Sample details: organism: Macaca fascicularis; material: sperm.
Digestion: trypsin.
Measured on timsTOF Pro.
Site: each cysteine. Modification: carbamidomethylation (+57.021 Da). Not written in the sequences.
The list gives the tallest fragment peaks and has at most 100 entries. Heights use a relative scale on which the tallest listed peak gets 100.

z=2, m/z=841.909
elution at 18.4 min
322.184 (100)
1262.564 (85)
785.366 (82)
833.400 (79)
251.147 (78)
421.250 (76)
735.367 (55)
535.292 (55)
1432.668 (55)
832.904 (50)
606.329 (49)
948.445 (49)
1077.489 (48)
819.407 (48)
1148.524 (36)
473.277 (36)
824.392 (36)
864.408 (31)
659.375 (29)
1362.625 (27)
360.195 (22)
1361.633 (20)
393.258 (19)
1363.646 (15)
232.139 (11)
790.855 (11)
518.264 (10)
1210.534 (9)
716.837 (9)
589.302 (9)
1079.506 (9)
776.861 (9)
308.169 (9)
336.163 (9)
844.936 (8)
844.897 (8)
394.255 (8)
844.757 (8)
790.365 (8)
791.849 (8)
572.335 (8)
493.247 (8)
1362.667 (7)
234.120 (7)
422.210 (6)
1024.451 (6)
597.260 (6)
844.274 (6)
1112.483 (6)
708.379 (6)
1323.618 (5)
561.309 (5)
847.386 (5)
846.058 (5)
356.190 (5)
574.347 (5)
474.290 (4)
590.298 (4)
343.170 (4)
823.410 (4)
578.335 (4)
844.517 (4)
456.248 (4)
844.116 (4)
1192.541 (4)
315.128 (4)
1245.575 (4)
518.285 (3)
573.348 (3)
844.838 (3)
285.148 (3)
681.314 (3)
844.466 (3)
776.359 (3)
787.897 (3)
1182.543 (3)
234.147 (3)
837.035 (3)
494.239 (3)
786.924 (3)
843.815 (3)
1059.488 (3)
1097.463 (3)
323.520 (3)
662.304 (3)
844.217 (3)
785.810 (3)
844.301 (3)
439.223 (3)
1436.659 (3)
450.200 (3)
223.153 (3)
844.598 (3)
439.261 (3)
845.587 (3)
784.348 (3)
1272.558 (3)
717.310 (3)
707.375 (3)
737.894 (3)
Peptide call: LHAVNAEECSVLQGR (prob. 0.99)
Chemical formula: C69H115N23O24S
Monoisotopic mass: 1681.8206 Da
Backbone bonds with an ion: 12 of 14
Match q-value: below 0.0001
Residues whose order the peaks leave open: S10-V11, G14-R15
Identified fragments:
223.153  a2
232.139  y2
251.147  b2
308.169  internal HAV
315.128  internal NAE
322.184  b3
343.170  y3-NH3
356.190  internal AVNA
360.195  y3
393.258  a4
421.250  b4
422.210  internal HAVN
456.248  y4-NH3
473.277  y4
518.264  b5-NH3
535.292  b5
578.335  a6
589.302  b6-NH3
597.260  b11-NH3²⁺
606.329  b6
659.375  y6
681.314  y12²⁺
707.375  a7
716.837  y13²⁺
735.367  b7
776.359  y14-H2O²⁺
785.366  y14²⁺
819.407  y7
832.904  precursor-H2O²⁺
833.400  precursor-NH3²⁺
847.386  b8-NH3
864.408  b8
948.445  y8
1077.489  y9
1148.524  y10
1182.543  a11
1210.534  b11
1262.564  y11
1323.618  b12
1361.633  y12
1362.625  y12 M+1
1432.668  y13